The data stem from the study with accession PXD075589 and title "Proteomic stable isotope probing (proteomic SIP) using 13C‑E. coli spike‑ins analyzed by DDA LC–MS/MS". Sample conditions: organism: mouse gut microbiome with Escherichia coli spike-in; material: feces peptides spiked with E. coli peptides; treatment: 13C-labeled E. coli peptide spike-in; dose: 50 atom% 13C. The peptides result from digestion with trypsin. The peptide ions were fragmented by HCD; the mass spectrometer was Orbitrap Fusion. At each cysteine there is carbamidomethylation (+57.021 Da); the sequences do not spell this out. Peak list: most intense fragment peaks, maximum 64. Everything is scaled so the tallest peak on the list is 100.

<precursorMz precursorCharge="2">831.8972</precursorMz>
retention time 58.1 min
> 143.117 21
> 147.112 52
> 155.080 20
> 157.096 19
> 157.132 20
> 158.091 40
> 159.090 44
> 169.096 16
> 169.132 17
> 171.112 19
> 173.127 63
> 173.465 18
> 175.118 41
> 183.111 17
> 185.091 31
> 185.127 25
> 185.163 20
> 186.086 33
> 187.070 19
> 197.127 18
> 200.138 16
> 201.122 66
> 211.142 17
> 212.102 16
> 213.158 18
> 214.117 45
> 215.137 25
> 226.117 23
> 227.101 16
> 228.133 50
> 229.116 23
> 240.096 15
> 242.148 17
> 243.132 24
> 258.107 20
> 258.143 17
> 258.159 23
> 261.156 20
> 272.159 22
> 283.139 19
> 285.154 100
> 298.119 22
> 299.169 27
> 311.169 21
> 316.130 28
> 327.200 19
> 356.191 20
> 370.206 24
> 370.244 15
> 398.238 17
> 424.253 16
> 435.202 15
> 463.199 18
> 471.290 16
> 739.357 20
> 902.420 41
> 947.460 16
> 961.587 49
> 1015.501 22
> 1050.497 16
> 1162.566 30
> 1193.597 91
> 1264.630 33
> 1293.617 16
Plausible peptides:
1) NAPSMFIYDNSYIK: confident, 99%
Modified residues: none; Mass error: +2.3 ppm; Explained intensity: 16%; Backbone bonds with an ion: 8 of 13; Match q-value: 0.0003; Observed mass: 1661.780 Da; Order not fixed by the main ion series: N1-A2, D9-I13
Fragment matches: y1 = 147.112, y6 = 739.357, y7 = 902.420, y8 = 1015.501, y9 = 1162.566, y10 = 1293.617, b2 = 186.086, b3 = 283.139, a2 = 158.091
Another precursor seems to contribute: VNAIAPGFFLTNQNR [z=2] - y1 = 175.118, b2 = 214.117, b3 = 285.154, b4 = 398.238, y10 = 1193.597, y11 = 1264.630